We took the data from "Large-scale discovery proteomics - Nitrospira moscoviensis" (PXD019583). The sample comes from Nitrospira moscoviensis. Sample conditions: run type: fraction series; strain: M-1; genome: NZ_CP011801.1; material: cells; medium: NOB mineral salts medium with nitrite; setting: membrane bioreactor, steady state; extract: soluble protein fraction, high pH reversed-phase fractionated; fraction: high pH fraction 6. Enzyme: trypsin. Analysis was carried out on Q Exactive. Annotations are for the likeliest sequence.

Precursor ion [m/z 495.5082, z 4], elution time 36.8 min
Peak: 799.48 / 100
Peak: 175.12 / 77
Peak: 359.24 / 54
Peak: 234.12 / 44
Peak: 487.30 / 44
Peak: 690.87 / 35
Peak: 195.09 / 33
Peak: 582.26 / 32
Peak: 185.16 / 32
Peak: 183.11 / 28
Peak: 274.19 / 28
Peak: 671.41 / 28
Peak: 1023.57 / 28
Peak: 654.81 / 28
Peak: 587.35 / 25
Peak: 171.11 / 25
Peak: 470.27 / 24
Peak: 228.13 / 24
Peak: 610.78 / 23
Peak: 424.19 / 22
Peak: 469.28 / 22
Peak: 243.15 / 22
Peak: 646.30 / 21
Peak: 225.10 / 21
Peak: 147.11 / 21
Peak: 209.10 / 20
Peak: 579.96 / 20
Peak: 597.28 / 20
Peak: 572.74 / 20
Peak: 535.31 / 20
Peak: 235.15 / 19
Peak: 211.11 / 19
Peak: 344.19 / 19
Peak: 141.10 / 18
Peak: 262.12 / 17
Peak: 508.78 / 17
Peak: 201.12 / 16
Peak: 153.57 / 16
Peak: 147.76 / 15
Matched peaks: 175.12 (y1), 359.24 (y3), 487.30 (y4), 671.41 (y6), 799.48 (y8), 1023.57 (y10), 690.87 (y14^2), 228.13 (b2), 654.81 (b13^2), 470.27 (y4-NH3), 211.11 (b2-NH3), 582.26 (b5-NH3), 610.78 (b12-NH3^2), 646.30 (b13-NH3^2), 195.09 (internal HG), 225.10 (internal SH), 234.12 (internal NF-CO), 262.12 (internal NF), 424.19 (internal HGTQ)
What it could be:
#1 LNFSHGTQASHGAAIQAIR (prob. 90%)
Molecular formula: C85H135N29O26
Precursor error: -4.8 ppm
Share of listed intensity explained: 61%
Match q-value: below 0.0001
Neutral mass: 1978.004 Da